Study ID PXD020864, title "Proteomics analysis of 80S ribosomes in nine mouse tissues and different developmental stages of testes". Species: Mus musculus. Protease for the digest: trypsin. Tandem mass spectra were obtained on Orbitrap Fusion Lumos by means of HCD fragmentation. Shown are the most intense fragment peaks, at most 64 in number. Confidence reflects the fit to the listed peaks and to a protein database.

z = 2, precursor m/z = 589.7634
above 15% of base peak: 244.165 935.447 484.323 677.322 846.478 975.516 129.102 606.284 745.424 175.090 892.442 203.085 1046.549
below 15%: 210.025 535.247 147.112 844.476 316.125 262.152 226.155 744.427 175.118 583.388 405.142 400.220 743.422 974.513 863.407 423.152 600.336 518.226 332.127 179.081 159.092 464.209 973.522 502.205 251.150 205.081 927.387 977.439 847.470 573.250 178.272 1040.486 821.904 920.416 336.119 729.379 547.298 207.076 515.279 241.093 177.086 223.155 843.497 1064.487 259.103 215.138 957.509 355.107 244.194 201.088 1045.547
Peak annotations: y1 +R = 175.118, y2 +S = 262.152, y4 +SD = 464.209, y5 +A = 535.247, y6 +A = 606.284, y7 +A = 677.322, y8 +W = 863.407, y9 +G = 920.416, y10 +G = 977.439, y11 +S = 1064.487, b3 +[Carbamyl]-ASG = 259.103, b4 +G = 316.125, b5 +W = 502.205, b6 +A = 573.250, y5-NH3 = 518.226, b3-H2O = 241.093, W immonium = 159.092
Candidate sequences:
1) [Carbamyl]-ASGGWAAASDSR (0.90)
Calculated mass: 1177.5112 Da | Matched intensity: 22% | Backbone bonds with an ion: 10 of 11 | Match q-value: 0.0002 | Organism: Mus musculus | Precursor neutral mass: 1177.512 Da | Stretches of unproven order: S9-D10